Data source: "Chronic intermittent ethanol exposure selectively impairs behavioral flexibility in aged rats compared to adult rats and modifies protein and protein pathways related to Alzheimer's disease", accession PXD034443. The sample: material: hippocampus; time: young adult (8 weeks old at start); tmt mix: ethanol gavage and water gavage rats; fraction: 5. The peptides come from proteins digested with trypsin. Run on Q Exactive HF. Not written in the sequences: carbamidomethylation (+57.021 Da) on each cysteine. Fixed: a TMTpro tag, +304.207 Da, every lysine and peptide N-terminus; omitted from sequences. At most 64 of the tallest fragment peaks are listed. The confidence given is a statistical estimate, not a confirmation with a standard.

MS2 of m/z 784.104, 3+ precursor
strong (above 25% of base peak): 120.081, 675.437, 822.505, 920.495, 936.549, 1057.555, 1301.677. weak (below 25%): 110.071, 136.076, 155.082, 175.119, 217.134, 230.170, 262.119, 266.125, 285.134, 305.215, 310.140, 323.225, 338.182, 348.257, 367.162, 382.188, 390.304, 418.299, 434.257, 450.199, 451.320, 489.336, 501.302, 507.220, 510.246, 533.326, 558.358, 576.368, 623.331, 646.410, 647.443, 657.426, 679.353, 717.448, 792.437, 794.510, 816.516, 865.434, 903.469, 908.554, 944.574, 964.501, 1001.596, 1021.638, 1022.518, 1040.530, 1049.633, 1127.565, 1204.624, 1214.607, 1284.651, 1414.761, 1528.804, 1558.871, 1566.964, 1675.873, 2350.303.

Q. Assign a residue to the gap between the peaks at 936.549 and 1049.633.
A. Gap 113.084: leucine or isoleucine (L/I), residue mass 113.084.

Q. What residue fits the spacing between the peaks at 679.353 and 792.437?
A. With a residue mass of 113.084, leucine or isoleucine (L/I) matches the gap of 113.084.

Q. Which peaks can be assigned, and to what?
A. 110.071 Imm-H, 120.081 Imm-F, 136.076 Imm-Y, 175.119 y1, 262.119 FN internal, 266.125 HQ internal, 285.134 FH internal, 305.215 intact tag, 338.182 y2, 382.188 PFH internal, 390.304 a1, 418.299 b1, 489.336 b2, 510.246 PFHQ internal, 558.358 b3-H2O, 576.368 b3, 623.331 PFHQI internal, 647.443 a4, 657.426 b4-H2O, 675.437 b4, 679.353 y5, 792.437 y6, 794.510 a5, 822.505 b5, 903.469 y7-NH3, 908.554 a6, 920.495 y7, 936.549 b6, 1021.638 a7, 1040.530 y8-NH3, 1049.633 b7, 1057.555 y8, 1204.624 y9, 1284.651 y10-NH3, 1301.677 y10, 1414.761 y11, 1528.804 y12, 1558.871 b11, 1675.873 y13, 2350.303 precursor

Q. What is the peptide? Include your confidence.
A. LASVFNIPFHQINQVYR
Certainty: 0.99
Alternatives: none